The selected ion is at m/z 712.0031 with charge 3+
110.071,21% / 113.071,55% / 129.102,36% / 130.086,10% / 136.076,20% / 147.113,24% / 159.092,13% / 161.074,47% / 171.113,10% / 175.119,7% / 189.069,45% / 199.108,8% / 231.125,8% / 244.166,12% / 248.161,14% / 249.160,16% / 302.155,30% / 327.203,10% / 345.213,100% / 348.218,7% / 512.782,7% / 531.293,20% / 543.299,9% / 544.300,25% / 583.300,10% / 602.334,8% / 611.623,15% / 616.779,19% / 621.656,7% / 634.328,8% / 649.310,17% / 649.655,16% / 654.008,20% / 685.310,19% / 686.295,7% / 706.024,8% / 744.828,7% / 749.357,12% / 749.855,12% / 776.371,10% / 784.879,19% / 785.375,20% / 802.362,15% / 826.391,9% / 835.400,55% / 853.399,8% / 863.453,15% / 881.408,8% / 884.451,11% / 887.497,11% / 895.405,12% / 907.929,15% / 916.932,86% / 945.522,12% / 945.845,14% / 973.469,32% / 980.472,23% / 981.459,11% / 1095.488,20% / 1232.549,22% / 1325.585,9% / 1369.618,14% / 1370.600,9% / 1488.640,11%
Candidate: GMIYTAKHHDGFC(pam)AWPTK, likely, 75%
Measured neutral mass: 2132.987 Da
Marked peaks:
110.071,21% imm H / 113.071,55% unknown / 129.102,36% y1-H2O+ / 130.086,10% y1-NH3+ / 136.076,20% imm Y / 147.113,24% y1+ / 159.092,13% imm W / 161.074,47% a2+ / 171.113,10% PT-CO internal / 175.119,7% unknown / 189.069,45% b2+ / 199.108,8% PT internal / 231.125,8% unknown / 244.166,12% unknown / 248.161,14% y2+ / 249.160,16% unknown / 302.155,30% b3+ / 327.203,10% y3-H2O+ / 345.213,100% y3+ / 348.218,7% unknown / 512.782,7% unknown / 531.293,20% y4+ / 543.299,9% unknown / 544.300,25% unknown / 583.300,10% unknown / 602.334,8% y5+ / 611.623,15% y15+++ / 616.779,19% y10++ / 621.656,7% unknown / 634.328,8% unknown / 649.310,17% unknown / 649.655,16% unknown / 654.008,20% unknown / 685.310,19% y11++ / 686.295,7% unknown / 706.024,8% unknown / 744.828,7% unknown / 749.357,12% y12++ / 749.855,12% y12++ M+1 / 776.371,10% y6+ / 784.879,19% y13++ / 785.375,20% y13++ M+1 / 802.362,15% b14++ / 826.391,9% y14-H2O++ / 835.400,55% y14++ / 853.399,8% unknown / 863.453,15% unknown / 881.408,8% unknown / 884.451,11% b8-H2O+ / 887.497,11% unknown / 895.405,12% b15++ / 907.929,15% y15-H2O++ / 916.932,86% y15++ / 945.522,12% unknown / 945.845,14% unknown / 973.469,32% y16++ / 980.472,23% y8+ / 981.459,11% unknown / 1095.488,20% y9+ / 1232.549,22% y10+ / 1325.585,9% unknown / 1369.618,14% y11+ / 1370.600,9% unknown / 1488.640,11% unknown

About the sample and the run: Sample origin: Akkermansia muciniphila ATCC BAA-835. Conditions of this sample: strain: MucT (ATCC BAA-835); material: cells; medium: basal medium; treatment: vehicle control; time: 21 h. Proteins were proteolysed with trypsin. Mass spectrometer Orbitrap Exploris 480, fragmentation HCD.